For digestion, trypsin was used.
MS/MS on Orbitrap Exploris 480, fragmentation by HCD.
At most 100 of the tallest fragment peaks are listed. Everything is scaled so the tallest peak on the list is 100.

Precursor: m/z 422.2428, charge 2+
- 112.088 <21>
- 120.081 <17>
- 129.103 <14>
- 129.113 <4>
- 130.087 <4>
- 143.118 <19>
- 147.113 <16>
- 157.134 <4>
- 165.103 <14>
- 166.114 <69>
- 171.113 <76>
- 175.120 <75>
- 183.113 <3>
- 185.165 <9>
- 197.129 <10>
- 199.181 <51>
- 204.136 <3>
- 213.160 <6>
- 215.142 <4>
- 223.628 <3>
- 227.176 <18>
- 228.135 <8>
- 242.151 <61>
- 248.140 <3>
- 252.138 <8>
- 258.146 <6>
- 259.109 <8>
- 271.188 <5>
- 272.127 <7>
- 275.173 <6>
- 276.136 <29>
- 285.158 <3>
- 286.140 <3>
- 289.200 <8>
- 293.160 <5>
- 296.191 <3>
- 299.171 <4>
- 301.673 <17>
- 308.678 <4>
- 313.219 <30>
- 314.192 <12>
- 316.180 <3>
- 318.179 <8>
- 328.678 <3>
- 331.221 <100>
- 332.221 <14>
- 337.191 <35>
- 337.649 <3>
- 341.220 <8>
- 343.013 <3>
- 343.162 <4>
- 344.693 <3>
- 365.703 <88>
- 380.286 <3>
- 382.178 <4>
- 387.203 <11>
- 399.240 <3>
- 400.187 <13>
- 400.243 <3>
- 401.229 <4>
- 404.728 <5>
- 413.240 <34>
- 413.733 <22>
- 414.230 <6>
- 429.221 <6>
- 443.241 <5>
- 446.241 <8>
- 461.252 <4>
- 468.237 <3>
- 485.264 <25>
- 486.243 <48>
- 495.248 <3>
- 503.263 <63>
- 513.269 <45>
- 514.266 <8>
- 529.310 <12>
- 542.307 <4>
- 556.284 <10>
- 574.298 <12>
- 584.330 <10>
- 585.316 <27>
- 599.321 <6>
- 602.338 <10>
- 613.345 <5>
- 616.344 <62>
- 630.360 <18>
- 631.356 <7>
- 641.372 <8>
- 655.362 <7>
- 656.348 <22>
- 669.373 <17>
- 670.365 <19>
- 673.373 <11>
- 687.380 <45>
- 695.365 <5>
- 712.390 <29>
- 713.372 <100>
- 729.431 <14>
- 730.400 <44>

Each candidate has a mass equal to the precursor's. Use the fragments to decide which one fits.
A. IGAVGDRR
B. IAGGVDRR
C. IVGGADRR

IGAVGDRR, candidate A. Matches among the b and y ions: 14 for A, 11 for B and 9 for C.

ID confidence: 0.90
Peak labels:
| m/z | ion |
|---|---|
| 175.12 | y(1) |
| 331.22 | y(2) |
| 252.14 | y(4)^2 |
| 602.34 | y(5) |
| 301.67 | y(5)^2 |
| 673.37 | y(6) |
| 337.19 | y(6)^2 |
| 730.40 | y(7) |
| 365.70 | y(7)^2 |
| 171.11 | b(2) |
| 242.15 | b(3) |
| 341.22 | b(4) |
| 513.27 | b(6) |
| 669.37 | b(7) |
| 314.19 | y(2)-NH3 |
| 429.22 | y(3)-NH3 |
| 485.26 | y(4)-H2O |
| 486.24 | y(4)-NH3 |
| 584.33 | y(5)-H2O |
| 585.32 | y(5)-NH3 |
| 293.16 | y(5)-NH3^2 |
| 655.36 | y(6)-H2O |
| 656.35 | y(6)-NH3 |
| 328.68 | y(6)-NH3^2 |
| 712.39 | y(7)-H2O |
| 713.37 | y(7)-NH3 |
| 143.12 | a(2) |
| 641.37 | a(7) |
| 413.24 | p-H2O^2 |
| 413.73 | p-NH3^2 |
| 228.14 | int. GAV |
| 272.13 | int. VGD |
| 285.16 | int. GAVG |
| 343.16 | int. AVGD |
| 112.09 | immonium R-NH3 |
| 129.11 | immonium R |